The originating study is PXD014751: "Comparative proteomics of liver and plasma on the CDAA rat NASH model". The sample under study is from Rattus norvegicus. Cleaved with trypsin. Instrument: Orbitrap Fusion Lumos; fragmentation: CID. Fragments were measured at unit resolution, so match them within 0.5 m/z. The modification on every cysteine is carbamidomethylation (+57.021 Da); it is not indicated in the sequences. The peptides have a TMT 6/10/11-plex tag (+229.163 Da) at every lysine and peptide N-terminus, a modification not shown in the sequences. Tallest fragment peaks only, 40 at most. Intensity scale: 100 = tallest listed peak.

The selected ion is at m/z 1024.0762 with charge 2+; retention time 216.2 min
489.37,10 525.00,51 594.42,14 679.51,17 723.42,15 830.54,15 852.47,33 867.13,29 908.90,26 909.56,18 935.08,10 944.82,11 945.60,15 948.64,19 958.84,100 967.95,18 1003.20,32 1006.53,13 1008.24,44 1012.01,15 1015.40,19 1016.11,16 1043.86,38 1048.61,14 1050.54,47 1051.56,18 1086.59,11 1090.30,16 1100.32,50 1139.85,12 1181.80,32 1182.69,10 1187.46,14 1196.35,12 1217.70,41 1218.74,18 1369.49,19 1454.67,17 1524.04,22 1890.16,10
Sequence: ALENNMSLDEIVKL
Est. probability: 45%
Alternatives: none of these, 55%
Precursor neutral mass: 2046.138 Da
Fragment matches: y2 at 489.37, y5 at 830.54, y6 at 945.60, b13^2 at 958.84, prec-H2O^2 at 1015.40, b9 at 1217.70, b9+i at 1218.74